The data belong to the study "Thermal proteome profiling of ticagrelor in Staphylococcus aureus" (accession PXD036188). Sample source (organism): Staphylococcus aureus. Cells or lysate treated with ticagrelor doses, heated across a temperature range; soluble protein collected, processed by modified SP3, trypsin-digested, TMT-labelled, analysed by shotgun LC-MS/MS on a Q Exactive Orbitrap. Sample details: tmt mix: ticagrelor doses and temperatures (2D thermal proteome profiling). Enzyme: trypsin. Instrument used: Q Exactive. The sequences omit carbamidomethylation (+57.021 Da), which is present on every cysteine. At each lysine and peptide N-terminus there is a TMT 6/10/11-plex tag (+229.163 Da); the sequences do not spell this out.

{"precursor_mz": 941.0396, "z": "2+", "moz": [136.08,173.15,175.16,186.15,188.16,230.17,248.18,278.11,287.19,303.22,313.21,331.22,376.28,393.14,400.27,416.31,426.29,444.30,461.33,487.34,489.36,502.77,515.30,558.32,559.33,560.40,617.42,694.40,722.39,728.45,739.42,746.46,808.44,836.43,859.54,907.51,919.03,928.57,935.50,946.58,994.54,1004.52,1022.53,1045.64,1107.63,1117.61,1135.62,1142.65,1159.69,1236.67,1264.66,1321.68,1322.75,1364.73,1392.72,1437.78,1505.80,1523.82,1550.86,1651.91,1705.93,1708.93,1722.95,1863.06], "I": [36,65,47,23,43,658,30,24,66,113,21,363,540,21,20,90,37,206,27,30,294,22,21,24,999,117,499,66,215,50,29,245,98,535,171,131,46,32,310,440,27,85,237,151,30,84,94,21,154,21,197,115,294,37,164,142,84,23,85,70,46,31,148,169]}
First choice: TIDYNVSLEGALK
Match probability: 99%
Explained intensity: 89%
Backbone bonds with an ion: 12 of 12
Source protein: Glutamine--fructose-6-phosphate aminotransferase [isomerizing] (glmS, P64227)
Location: 470-482
Organism: Staphylococcus aureus
Order not shown by the fragments: none
Peak assignments: Y immonium 136.08, cleaved tag 230.17, int(YN) 278.11, a1 303.22, b1 331.22, y1 376.28, int(DYN) 393.14, a2 416.31, b2-H2O 426.29, b2 444.30, y2 489.36, b3 559.33, y3 560.40, y4 617.42, a4 694.40, b4 722.39, y5-H2O 728.45, y5 746.46, a5 808.44, b5 836.43, y6 859.54, a6 907.51, y7-H2O 928.57, b6 935.50, y7 946.58, a7 994.54, b7-H2O 1004.52, b7 1022.53, y8 1045.64, a8 1107.63, b8-H2O 1117.61, b8 1135.62, y9-NH3 1142.65, y9 1159.69, a9 1236.67, b9 1264.66, b10 1321.68, y10 1322.75, a11 1364.73, b11 1392.72, y11 1437.78, b12 1505.80, y12 1550.86